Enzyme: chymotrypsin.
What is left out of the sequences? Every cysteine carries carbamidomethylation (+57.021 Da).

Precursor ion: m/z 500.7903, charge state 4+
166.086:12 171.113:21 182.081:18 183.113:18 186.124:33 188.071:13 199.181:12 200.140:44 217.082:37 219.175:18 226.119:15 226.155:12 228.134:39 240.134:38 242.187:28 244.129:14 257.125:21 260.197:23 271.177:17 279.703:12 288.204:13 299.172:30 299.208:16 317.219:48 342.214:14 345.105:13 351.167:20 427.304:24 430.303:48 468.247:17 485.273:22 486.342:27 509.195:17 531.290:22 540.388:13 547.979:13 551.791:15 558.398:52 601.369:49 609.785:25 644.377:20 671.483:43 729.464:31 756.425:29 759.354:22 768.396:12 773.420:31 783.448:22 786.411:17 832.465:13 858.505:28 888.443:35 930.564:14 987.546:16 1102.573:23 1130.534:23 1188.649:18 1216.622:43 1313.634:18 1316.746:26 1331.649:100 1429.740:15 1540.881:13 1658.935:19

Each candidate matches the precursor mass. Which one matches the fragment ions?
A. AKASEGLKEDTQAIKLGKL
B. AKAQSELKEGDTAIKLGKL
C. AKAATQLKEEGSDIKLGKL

C, sequence AKAATQLKEEGSDIKLGKL.

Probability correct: 99%
Peak identities:
- 183.113: b2-NH3
- 200.140: b2
- 226.119: internal-AAT-H2O
- 242.187: y2-H2O
- 244.129: internal-AAT
- 260.197: y2
- 271.177: b3
- 279.703: y5++
- 299.208: y3-H2O
- 317.219: y3
- 342.214: b4
- 427.304: internal-KLGK
- 430.303: y4
- 558.398: y5
- 671.483: y6
- 930.564: y9
- 1188.649: y11
- 1316.746: y12
- 1658.935: y15